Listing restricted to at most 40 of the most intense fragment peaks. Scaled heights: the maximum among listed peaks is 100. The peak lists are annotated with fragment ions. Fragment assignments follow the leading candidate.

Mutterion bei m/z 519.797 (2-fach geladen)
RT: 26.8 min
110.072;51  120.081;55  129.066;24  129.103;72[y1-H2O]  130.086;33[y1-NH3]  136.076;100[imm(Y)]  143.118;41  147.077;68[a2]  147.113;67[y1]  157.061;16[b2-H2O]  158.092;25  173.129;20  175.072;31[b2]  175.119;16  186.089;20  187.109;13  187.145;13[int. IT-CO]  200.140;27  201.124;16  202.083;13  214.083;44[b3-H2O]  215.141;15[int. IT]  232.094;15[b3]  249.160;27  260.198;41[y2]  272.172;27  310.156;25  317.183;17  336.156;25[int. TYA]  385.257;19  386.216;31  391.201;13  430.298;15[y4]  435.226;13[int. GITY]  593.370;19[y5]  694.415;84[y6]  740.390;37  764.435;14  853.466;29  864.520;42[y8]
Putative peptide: SSGITYAVLK
P(correct): 99%
Modified residues: none; Chemical formula: C47H79N11O15; Theoretical neutral mass: 1037.5757 Da; Explained intensity: 56%; Cleavages seen: 7 of 9; Stretches of unproven order: A7-V8

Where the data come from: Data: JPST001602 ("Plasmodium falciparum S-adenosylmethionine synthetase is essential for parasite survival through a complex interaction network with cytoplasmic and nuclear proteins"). Sample conditions: organism: Plasmodium falciparum; strain: NF54; extract: streptavidin pull-down of biotinylated proteins; method: nanoLC-MS/MS Orbitrap Exploris 480 DDA positive mode. Cleavage enzyme: trypsin. MS2 fragmentation method: HCD.